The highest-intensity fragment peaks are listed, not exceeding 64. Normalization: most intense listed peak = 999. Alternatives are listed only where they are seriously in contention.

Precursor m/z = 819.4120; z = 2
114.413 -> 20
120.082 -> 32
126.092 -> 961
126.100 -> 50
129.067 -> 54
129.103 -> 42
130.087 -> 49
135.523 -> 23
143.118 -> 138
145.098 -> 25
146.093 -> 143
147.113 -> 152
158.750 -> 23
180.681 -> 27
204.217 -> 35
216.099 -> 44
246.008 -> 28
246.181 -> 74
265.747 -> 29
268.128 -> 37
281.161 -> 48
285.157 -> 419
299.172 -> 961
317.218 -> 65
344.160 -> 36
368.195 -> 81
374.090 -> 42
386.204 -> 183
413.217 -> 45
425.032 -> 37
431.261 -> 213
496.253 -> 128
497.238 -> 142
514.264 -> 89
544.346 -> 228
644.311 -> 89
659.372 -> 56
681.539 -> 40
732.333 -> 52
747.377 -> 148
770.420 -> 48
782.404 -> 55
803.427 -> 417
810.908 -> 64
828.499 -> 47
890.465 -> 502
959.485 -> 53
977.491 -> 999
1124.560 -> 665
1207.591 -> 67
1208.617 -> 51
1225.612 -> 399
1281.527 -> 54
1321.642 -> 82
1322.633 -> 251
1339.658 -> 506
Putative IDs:
1) [+42.0106]-GAKNTFSSGSDLNAVK (prob. 70%)
2) GAK[+42.0106]NTFSSGSDLNAVK (prob. 30%)
The site of the modification is ambiguous.
Protein's organism: Homo sapiens
What each peak is for the leading candidate:
114.413 -> 20 = ?
120.082 -> 32 = Imm-F
126.092 -> 961 = ?
126.100 -> 50 = ?
129.067 -> 54 = ?
129.103 -> 42 = y1-H2O
130.087 -> 49 = y1-NH3
135.523 -> 23 = ?
143.118 -> 138 = ?
145.098 -> 25 = ?
146.093 -> 143 = ?
147.113 -> 152 = y1
158.750 -> 23 = ?
180.681 -> 27 = ?
204.217 -> 35 = ?
216.099 -> 44 = int(NT)
246.008 -> 28 = ?
246.181 -> 74 = y2
265.747 -> 29 = ?
268.128 -> 37 = ?
281.161 -> 48 = b3-H2O
285.157 -> 419 = int(NAV)
299.172 -> 961 = b3
317.218 -> 65 = y3
344.160 -> 36 = ?
368.195 -> 81 = ?
374.090 -> 42 = ?
386.204 -> 183 = ?
413.217 -> 45 = b4
425.032 -> 37 = ?
431.261 -> 213 = y4
496.253 -> 128 = b5-H2O
497.238 -> 142 = b5-NH3
514.264 -> 89 = b5
544.346 -> 228 = y5
644.311 -> 89 = b6-NH3
659.372 -> 56 = y6
681.539 -> 40 = ?
732.333 -> 52 = ?
747.377 -> 148 = ?
770.420 -> 48 = ?
782.404 -> 55 = ?
803.427 -> 417 = y8
810.908 -> 64 = precursor-NH3^2+
828.499 -> 47 = ?
890.465 -> 502 = y9
959.485 -> 53 = y10-H2O
977.491 -> 999 = y10
1124.560 -> 665 = y11
1207.591 -> 67 = y12-H2O
1208.617 -> 51 = ?
1225.612 -> 399 = y12
1281.527 -> 54 = ?
1321.642 -> 82 = y13-H2O
1322.633 -> 251 = y13-NH3
1339.658 -> 506 = y13

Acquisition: The sample comes from Homo sapiens. The enzyme used for digestion was trypsin. Method used for fragmentation: HCD.